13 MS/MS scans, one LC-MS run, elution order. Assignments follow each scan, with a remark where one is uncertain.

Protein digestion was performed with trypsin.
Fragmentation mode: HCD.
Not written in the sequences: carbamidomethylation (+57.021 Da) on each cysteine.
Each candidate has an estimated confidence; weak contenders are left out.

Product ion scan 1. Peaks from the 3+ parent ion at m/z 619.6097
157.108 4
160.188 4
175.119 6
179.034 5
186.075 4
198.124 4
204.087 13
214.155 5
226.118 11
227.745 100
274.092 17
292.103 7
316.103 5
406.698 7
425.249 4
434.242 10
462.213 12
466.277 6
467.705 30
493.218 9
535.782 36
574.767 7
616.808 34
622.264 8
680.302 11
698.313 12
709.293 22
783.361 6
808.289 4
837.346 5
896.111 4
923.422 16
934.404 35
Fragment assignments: 175.119 is y1 +R | 493.218 is y4 +GTC | 622.264 is y5 +E | 709.293 is y6 +S | 837.346 is y7 +Q | 934.404 is y8 +P | 467.705 is y8²⁺ | 698.313 is b7 | 923.422 is b9 +PQ | 462.213 is b9²⁺ | 574.767 is b11²⁺ +PQ | 157.108 is y1-H2O | 680.302 is b7-H2O
Candidate peptides:
1) VESHASSPQPQSEGTCR: high
Elemental formula: C73H117N25O30S
Calculated monoisotopic mass: 1855.8119 Da
Residues whose order the peaks leave open: V1-S7, P8-Q9, G14-C16

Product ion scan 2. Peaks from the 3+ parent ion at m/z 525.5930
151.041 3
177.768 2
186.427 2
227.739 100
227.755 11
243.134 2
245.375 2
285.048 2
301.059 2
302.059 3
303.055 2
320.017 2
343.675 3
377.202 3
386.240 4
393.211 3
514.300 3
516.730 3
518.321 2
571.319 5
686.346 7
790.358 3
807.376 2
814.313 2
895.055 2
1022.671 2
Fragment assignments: 386.240 is y4 | 514.300 is y6 +GA | 571.319 is y7 +G | 686.346 is y8 +D | 343.675 is y8²⁺ | 393.211 is y9²⁺ +V | 790.358 is b8
Candidate peptides:
1) VSTADSTQVDGGAPAAK: high
Elemental formula: C64H107N19O27
Calculated monoisotopic mass: 1573.7584 Da
Residues whose order the peaks leave open: V1-Q8, G12-A13, P14-K17

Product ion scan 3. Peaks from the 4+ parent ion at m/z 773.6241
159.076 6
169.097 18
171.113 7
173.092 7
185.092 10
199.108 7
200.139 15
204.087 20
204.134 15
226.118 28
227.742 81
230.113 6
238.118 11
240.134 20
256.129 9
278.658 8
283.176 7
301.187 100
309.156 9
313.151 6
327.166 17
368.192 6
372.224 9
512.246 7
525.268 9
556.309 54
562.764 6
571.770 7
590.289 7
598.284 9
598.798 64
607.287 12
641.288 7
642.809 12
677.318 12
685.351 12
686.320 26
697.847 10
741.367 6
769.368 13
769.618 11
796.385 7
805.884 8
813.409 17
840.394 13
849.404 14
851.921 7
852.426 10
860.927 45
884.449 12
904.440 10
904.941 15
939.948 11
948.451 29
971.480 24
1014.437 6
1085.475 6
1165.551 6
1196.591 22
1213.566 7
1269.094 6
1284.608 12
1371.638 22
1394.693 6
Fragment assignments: 204.134 is y2 +GK | 301.187 is y3 +P | 372.224 is y4 +A | 556.309 is y6 +PS | 278.658 is y6²⁺ | 685.351 is y7 +E | 813.409 is y8 +Q | 884.449 is y9 +A | 971.480 is y10 +S | 1196.591 is y12 +PQ | 598.798 is y12²⁺ | 1394.693 is y14 +PT | 697.847 is y14²⁺ | 741.367 is y15²⁺ +S | 860.927 is y18²⁺ +PAA | 904.440 is y19²⁺ +S | 200.139 is b2 +AK | 571.770 is b11²⁺ | 1213.566 is b12 +A | 607.287 is b12²⁺ | 1284.608 is b13 +A | 642.809 is b13²⁺ | 1371.638 is b14 +S | 686.320 is b14²⁺ | 805.884 is b17²⁺ +PAA | 849.404 is b18²⁺ +S | 948.451 is b20²⁺ +PT | 283.176 is y3-H2O | 796.385 is y8-NH3 | 590.289 is y12-NH3²⁺ | 851.921 is y18-H2O²⁺ | 512.246 is b10-H2O²⁺ | 562.764 is b11-H2O²⁺ | 598.284 is b12-H2O²⁺ | 677.318 is b14-H2O²⁺ | 840.394 is b18-H2O²⁺ | 769.368 is prec-NH3⁴⁺ | 159.076 is internal AS | 169.097 is internal PA | 171.113 is internal PT-CO | 173.092 is internal TA | 185.092 is internal SP | 199.108 is internal PT | 226.118 is internal PQ | 230.113 is internal AAS | 238.118 is internal ASP-H2O | 240.134 is internal PAA | 256.129 is internal ASP | 309.156 is internal TPQ-H2O | 313.151 is internal PQS | 327.166 is internal TPQ | 368.192 is internal PAAQ | 525.268 is internal PAASPT | 641.288 is internal PQSAQE | 769.618 is prec-NH3⁴⁺ isotope | 852.426 is y18-H2O²⁺ isotope | 904.941 is y19²⁺ isotope
Candidate peptides:
1) AKPAAQSEEETAASPAASPTPQSAQEPSAPGK: very high
Elemental formula: C129H207N37O51
Calculated monoisotopic mass: 3090.4742 Da
Residues whose order the peaks leave open: A1-K2, P3-T11, P15-A17, P19-T20, P21-Q22, P27-S28, G31-K32

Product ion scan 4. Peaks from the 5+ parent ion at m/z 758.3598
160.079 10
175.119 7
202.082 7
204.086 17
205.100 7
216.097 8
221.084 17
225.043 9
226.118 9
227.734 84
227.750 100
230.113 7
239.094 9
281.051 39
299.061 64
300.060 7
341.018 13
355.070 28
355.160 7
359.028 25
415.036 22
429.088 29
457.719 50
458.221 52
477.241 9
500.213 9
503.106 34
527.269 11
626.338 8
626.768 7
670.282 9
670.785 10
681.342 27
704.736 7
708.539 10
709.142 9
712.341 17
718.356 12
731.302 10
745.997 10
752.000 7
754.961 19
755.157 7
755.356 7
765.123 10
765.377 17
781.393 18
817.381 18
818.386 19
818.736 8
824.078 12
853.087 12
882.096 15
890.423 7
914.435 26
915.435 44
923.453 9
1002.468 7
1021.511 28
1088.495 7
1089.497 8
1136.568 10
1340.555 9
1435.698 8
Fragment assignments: 175.119 is y1 +R | 527.269 is y4 +SHQ | 626.338 is y5 +V | 1435.698 is y13 | 718.356 is y13²⁺ | 923.453 is y17²⁺ | 1021.511 is y19²⁺ +PV | 681.342 is y19³⁺ | 781.393 is y22³⁺ +ATQ | 824.078 is y23³⁺ +Q | 853.087 is y24³⁺ +S | 882.096 is y25³⁺ +S | 731.302 is b7 | 205.100 is a2 | 754.961 is prec-NH3⁵⁺ | 755.157 is prec-NH3⁵⁺ isotope | 755.356 is prec-NH3⁵⁺ 2nd isotope
Candidate peptides:
1) MTPQEGSPASSASSQATQPVSSHVETASQGHVVSHQR: high
Elemental formula: C154H247N51O59S
Calculated monoisotopic mass: 3786.7616 Da
Residues whose order the peaks leave open: M1-S7, P8-A12, A16-Q18, P19-V20, S21-V24, E25-V32, S34-Q36
Probable second peptide in the scan: NSGSNNSSVTSFSSPPQDSSQR, 3+, precursor 757.34. Ions: 202.082 is b2 | 477.241 is y4 | 817.381 is y7 | 914.435 is y8 | 1088.495 is y10

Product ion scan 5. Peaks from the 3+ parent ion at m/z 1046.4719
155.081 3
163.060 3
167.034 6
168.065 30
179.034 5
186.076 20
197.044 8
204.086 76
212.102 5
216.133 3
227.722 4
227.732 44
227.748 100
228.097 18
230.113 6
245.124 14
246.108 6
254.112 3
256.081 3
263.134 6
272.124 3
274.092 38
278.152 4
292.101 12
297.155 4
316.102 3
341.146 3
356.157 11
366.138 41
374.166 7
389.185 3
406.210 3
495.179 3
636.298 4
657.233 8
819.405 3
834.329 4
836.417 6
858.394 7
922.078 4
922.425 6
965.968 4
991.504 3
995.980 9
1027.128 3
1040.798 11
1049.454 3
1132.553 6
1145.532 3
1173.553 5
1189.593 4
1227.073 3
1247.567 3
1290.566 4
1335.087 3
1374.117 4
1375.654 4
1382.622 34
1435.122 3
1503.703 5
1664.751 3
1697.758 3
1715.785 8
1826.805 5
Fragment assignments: 278.152 is y2 +MK | 406.210 is y3 +Q | 636.298 is y5 +TE | 836.417 is y7 +SL | 1132.553 is y10 +PAQ | 1189.593 is y11 +G | 1375.654 is y13 +GE | 1503.703 is y15 +GA | 1715.785 is y17 +PD | 858.394 is y17²⁺ | 965.968 is y19²⁺ +SK | 1290.566 is y25²⁺ | 1382.622 is y27²⁺ +PS | 246.108 is b3 +SGT | 374.166 is b4 +Q | 389.185 is y3-NH3 | 1697.758 is y17-H2O | 1374.117 is y27-NH3²⁺ | 228.097 is b3-H2O | 356.157 is b4-H2O | 1040.798 is prec-NH3³⁺ | 254.112 is internal PSS-H2O | 272.124 is internal PSS | 297.155 is internal PAQ | 341.146 is internal PDGA
Candidate peptides:
1) SGTQPSSCSSEVSKPDGAGEGPAQSLTEQMK: high
Elemental formula: C125H205N37O53S2
Calculated monoisotopic mass: 3136.3925 Da
Residues whose order the peaks leave open: S1-T3, P5-S6, S7-V12, S13-K14, P15-D16, G17-A18, G19-E20, P22-Q24, S25-L26, T27-E28, M30-K31

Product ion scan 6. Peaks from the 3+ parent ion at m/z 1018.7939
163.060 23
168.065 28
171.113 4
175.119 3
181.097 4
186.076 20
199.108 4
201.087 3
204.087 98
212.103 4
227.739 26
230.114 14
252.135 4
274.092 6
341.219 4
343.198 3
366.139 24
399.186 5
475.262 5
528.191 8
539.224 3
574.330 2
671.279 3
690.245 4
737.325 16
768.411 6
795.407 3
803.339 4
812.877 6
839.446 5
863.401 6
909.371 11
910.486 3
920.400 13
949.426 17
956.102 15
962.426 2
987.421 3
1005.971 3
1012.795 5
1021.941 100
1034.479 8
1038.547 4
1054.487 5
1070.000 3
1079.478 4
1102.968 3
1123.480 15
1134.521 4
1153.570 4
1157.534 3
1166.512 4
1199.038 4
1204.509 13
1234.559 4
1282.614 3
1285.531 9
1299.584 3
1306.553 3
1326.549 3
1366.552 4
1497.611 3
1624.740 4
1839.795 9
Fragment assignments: 175.119 is y1 +R | 475.262 is y4 +TQA | 574.330 is y5 +V | 768.411 is y7 +GH | 839.446 is y8 +A | 910.486 is y9 +A | 1038.547 is y10 +Q | 1153.570 is y11 +D | 1282.614 is y12 +E | 1624.740 is y15 +PNM | 812.877 is y15²⁺ | 863.401 is y16²⁺ +T | 949.426 is y18²⁺ +GD | 1005.971 is y19²⁺ +I | 1034.479 is y20²⁺ +G | 1070.000 is y21²⁺ +A | 1134.521 is y22²⁺ +E | 1199.038 is y23²⁺ +E | 1234.559 is y24²⁺ +A | 956.102 is y28³⁺ | 987.421 is b10 | 1157.534 is b12 +GI | 1012.795 is prec-H2O³⁺
Candidate peptides:
1) STPTAEAEEAGIGDTPNMEDQAAGHVTQAR: very high
Elemental formula: C123H196N38O51S
Calculated monoisotopic mass: 3053.3632 Da
Residues whose order the peaks leave open: S1-T2, P3-E6, G13-D14, P16-M18, G24-H25, T27-A29

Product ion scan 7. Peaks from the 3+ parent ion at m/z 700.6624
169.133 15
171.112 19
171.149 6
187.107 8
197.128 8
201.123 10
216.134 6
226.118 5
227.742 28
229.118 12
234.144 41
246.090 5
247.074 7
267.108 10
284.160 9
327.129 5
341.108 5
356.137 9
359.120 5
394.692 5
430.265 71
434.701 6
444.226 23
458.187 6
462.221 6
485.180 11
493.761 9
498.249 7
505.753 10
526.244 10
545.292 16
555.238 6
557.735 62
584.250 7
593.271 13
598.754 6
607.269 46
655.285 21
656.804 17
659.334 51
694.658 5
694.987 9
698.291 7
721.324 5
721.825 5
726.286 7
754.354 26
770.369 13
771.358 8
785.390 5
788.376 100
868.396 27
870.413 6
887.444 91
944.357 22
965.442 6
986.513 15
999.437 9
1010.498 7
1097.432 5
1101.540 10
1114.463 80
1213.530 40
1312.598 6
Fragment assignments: 234.144 is y2 +SK | 430.265 is y4 +PV | 545.292 is y5 +D | 659.334 is y6 +N | 788.376 is y7 +E | 394.692 is y7²⁺ | 887.444 is y8 +V | 444.226 is y8²⁺ | 986.513 is y9 +V | 493.761 is y9²⁺ | 1101.540 is y10 +D | 965.442 is y17²⁺ | 171.112 is b2 +AV | 526.244 is b5 +SMH | 655.285 is b6 +E | 754.354 is b7 +V | 868.396 is b8 +N | 434.701 is b8²⁺ | 999.437 is b9 +M | 1114.463 is b10 +D | 557.735 is b10²⁺ | 1213.530 is b11 +V | 607.269 is b11²⁺ | 1312.598 is b12 +V | 656.804 is b12²⁺ | 721.324 is b13²⁺ +E | 216.134 is y2-H2O | 770.369 is y7-H2O | 771.358 is y7-NH3 | 870.413 is y8-NH3 | 1097.432 is b10-NH3 | 598.754 is b11-NH3²⁺ | 498.249 is a5 | 694.658 is prec-H2O³⁺ | 694.987 is prec-NH3³⁺ | 169.133 is internal PV-CO | 187.107 is internal VS | 197.128 is internal PV | 201.123 is internal EV-CO | 229.118 is internal EV | 246.090 is internal NM | 247.074 is internal MD | 267.108 is internal HE | 284.160 is internal PVS | 327.129 is internal NDP | 341.108 is internal END-H2O | 356.137 is internal SMH | 359.120 is internal END | 458.187 is internal VEND | 485.180 is internal SMHE | 721.825 is b13²⁺ isotope
Candidate peptides:
1) AVSMHEVNMDVVENDPVSK: very high
Elemental formula: C87H142N24O32S2
Calculated monoisotopic mass: 2098.9663 Da
Residues whose order the peaks leave open: A1-V2, S3-H5, P16-V17, S18-K19

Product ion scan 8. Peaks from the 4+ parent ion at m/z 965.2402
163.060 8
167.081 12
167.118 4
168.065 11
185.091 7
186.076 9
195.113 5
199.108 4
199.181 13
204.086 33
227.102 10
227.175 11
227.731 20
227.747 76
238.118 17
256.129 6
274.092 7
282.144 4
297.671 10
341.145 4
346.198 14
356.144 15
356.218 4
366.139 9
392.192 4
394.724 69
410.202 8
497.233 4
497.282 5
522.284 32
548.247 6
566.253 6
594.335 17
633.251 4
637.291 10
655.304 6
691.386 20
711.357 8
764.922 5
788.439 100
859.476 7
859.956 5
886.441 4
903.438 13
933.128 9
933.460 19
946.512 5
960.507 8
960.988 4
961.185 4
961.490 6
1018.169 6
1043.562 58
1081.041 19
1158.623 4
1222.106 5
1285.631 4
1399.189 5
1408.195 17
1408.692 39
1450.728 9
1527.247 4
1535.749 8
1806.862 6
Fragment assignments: 497.282 is y4 | 594.335 is y5 +P | 297.671 is y5²⁺ | 691.386 is y6 +P | 346.198 is y6²⁺ | 788.439 is y7 +P | 394.724 is y7²⁺ | 859.476 is y8 +A | 946.512 is y9 +S | 1043.562 is y10 +P | 522.284 is y10²⁺ | 1222.106 is y23²⁺ | 227.175 is b2 +LL | 356.218 is b3 +E | 711.357 is b6 +PEE | 764.922 is b14²⁺ | 1081.041 is b19²⁺ | 1285.631 is b23²⁺ | 1408.195 is b26²⁺ +SSA | 1535.749 is b29²⁺ +PSA | 960.507 is b9-H2O | 1399.189 is b26-H2O²⁺ | 1527.247 is b29-NH3²⁺ | 199.181 is a2 | 960.988 is prec-NH3⁴⁺ | 167.081 is internal PS-H2O | 167.118 is internal PP-CO | 185.091 is internal PS | 195.113 is internal PP | 199.108 is internal EP-CO | 227.102 is internal EP | 238.118 is internal SAP-H2O | 256.129 is internal SAP | 282.144 is internal PPS | 341.145 is internal PQD | 356.144 is internal EPE | 410.202 is internal PPSQ | 497.233 is internal PPSQS | 633.251 is internal PQDYE | 1408.692 is b26²⁺ isotope
Candidate peptides:
1) LLEPEEPGLSRPPLPQDYEPPSQSSAPSAPPPPPQR: high
Elemental formula: C172H265N45O56
Calculated monoisotopic mass: 3856.9272 Da
Residues whose order the peaks leave open: P4-E6, P7-P13, P15-E19, P20-Q23, S24-A26, P33-R36

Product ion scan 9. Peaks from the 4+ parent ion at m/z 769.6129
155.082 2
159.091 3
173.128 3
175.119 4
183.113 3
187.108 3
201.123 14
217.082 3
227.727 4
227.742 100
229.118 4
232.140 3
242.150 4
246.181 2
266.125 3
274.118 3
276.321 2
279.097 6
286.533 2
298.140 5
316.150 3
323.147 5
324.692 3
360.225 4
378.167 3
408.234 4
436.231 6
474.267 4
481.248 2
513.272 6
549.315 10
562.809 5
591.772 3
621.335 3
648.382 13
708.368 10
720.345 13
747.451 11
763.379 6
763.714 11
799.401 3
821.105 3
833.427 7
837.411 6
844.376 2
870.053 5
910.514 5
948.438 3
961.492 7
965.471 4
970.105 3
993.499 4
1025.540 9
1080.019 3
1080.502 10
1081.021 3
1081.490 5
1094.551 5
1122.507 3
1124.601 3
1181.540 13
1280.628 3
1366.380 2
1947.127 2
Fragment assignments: 175.119 is y1 +R | 232.140 is y2 +G | 720.345 is y6 | 833.427 is y7 +I | 961.492 is y8 +Q | 481.248 is y8²⁺ | 1080.502 is y19²⁺ | 229.118 is b2 +DL | 316.150 is b3 +S | 298.140 is b3-H2O | 201.123 is a2
Candidate peptides:
1) DLSLSEGDVHTLGCGTAQCLQITCQVGR: high
Elemental formula: C124H207N39O46S3
Calculated monoisotopic mass: 3074.4220 Da
Residues whose order the peaks leave open: D1-L2, L4-V9, H10-L20, T23-V26

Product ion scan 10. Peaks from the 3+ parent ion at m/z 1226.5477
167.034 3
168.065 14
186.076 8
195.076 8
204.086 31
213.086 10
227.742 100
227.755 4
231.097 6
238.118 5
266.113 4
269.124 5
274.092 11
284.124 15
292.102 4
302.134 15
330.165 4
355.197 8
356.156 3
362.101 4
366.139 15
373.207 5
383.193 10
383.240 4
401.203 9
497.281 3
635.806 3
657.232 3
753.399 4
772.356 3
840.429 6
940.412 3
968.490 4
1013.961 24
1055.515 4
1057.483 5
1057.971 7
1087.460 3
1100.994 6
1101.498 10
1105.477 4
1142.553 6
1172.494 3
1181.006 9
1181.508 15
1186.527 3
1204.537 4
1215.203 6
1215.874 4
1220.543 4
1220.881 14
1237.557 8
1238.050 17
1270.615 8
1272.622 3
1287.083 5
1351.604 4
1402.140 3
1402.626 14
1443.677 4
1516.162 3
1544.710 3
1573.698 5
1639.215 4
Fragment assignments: 383.240 is y3 +HVK | 497.281 is y4 +N | 753.399 is y7 +GAQ | 840.429 is y8 +S | 968.490 is y10 +GA | 1055.515 is y11 +S | 1142.553 is y12 +S | 1270.615 is y14 +GA | 635.806 is y14²⁺ | 772.356 is y17²⁺ +TGD | 1013.961 is y23²⁺ | 1057.483 is y24²⁺ +S | 1100.994 is y25²⁺ +S | 1181.006 is y26²⁺ +C | 1237.557 is y27²⁺ +L | 1287.083 is y28²⁺ +V | 1351.604 is y29²⁺ +E | 1402.140 is y30²⁺ +T | 1573.698 is y33²⁺ +DDL | 1639.215 is y34²⁺ +M | 231.097 is b2 +ET | 302.134 is b3 +A | 401.203 is b4 +V | 1105.477 is b10 | 1204.537 is b11 +V | 1172.494 is y26-NH3²⁺ | 213.086 is b2-H2O | 284.124 is b3-H2O | 383.193 is b4-H2O | 1087.460 is b10-H2O | 1186.527 is b11-H2O | 373.207 is a4 | 1220.543 is prec-H2O³⁺ | 1220.881 is prec-NH3³⁺ | 269.124 is internal PGN | 330.165 is internal DLT | 356.156 is internal SPGN | 362.101 is internal MDD | 1101.498 is y25²⁺ isotope | 1181.508 is y26²⁺ isotope | 1238.050 is y27²⁺ isotope
Candidate peptides:
1) ETAVMDDLTEVLCSSPGNSGATGDGASSGASGAQNHVK: very high
Elemental formula: C146H237N45O62S2
Calculated monoisotopic mass: 3676.6217 Da
Residues whose order the peaks leave open: E1-T2, D6-L8, P16-A21, T22-D24, G25-A26, G29-A30, G32-Q34, H36-K38

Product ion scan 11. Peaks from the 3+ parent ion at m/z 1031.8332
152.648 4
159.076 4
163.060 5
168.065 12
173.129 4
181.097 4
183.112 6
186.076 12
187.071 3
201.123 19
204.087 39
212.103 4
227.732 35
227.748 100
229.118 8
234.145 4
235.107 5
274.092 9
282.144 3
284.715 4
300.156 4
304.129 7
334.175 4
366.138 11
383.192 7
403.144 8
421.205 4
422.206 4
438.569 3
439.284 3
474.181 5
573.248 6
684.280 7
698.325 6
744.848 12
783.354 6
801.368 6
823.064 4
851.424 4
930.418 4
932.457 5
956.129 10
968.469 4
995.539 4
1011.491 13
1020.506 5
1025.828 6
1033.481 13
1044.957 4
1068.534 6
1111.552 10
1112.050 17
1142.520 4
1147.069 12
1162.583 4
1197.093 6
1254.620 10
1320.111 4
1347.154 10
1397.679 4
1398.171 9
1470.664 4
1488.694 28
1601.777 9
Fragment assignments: 234.145 is y2 +SK | 422.206 is y8²⁺ | 930.418 is y9 +S | 1488.694 is y15 | 744.848 is y15²⁺ | 1601.777 is y16 +L | 1011.491 is y20²⁺ | 1111.552 is y22²⁺ +SL | 1147.069 is y23²⁺ +A | 1347.154 is y27²⁺ | 1397.679 is y28²⁺ +T | 229.118 is b2 +EV | 300.156 is b3 +A | 801.368 is b8 | 1470.664 is y15-H2O | 282.144 is b3-H2O | 383.192 is b4-H2O | 684.280 is b7-H2O | 783.354 is b8-H2O | 201.123 is a2 | 1025.828 is prec-H2O³⁺ | 334.175 is internal SFV | 403.144 is internal TGED | 421.205 is internal SSFV | 1112.050 is y22²⁺ isotope | 1398.171 is y28²⁺ isotope
Candidate peptides:
1) EVATGEDVASLSSFVLPSSSSLSHDQAASSK: high
Elemental formula: C130H209N35O52
Calculated monoisotopic mass: 3092.4786 Da
Residues whose order the peaks leave open: E1-V2, G5-V8, S10-L11, S12-V15, P17-L22, H24-S29, S30-K31

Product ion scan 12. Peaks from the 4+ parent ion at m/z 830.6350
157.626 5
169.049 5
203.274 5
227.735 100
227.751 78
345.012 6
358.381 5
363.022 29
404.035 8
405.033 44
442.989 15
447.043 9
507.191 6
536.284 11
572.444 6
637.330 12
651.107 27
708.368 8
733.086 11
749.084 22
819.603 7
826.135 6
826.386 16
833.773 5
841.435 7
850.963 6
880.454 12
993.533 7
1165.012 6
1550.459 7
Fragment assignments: 536.284 is y4 | 637.330 is y5 +T | 708.368 is y6 +A | 880.454 is y8 +TA | 993.533 is y9 +L | 507.191 is b4-H2O | 826.135 is prec-H2O⁴⁺ | 826.386 is prec-NH3⁴⁺
Candidate peptides:
1) METYCNSGSTDTSSVINAVTHALTAATPYTR: low

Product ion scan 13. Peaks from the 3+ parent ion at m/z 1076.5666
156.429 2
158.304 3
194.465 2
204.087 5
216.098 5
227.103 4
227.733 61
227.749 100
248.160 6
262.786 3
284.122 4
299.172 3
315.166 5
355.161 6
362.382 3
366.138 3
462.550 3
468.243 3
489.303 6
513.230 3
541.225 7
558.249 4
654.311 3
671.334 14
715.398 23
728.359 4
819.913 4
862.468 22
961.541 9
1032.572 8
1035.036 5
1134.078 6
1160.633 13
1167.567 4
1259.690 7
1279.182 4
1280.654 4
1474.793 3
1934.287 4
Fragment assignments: 248.160 is y2 +TK | 489.303 is y5 +GAL | 715.398 is y7 +PE | 862.468 is y8 +F | 961.541 is y9 +V | 1032.572 is y10 +A | 1160.633 is y11 +Q | 1259.690 is y12 +V | 1474.793 is y14 +SQ | 1279.182 is y26²⁺ | 558.249 is b5 | 671.334 is b6 +I | 728.359 is b7 +G | 1167.567 is b12 | 1280.654 is b13 +L | 541.225 is b5-NH3 | 654.311 is b6-NH3 | 216.098 is a2 | 284.122 is internal GPE | 299.172 is internal VQA | 315.166 is internal SNL | 355.161 is internal PEGA | 468.243 is internal PEGAL
Candidate peptides:
1) QDSNLIGPEGGVLSSTVVSQVQAVFPEGALTK: high
Elemental formula: C141H231N37O49
Calculated monoisotopic mass: 3226.6721 Da
Residues whose order the peaks leave open: Q1-L5, P8-V12, S14-V18, S19-Q20, P26-E27, G28-L30, T31-K32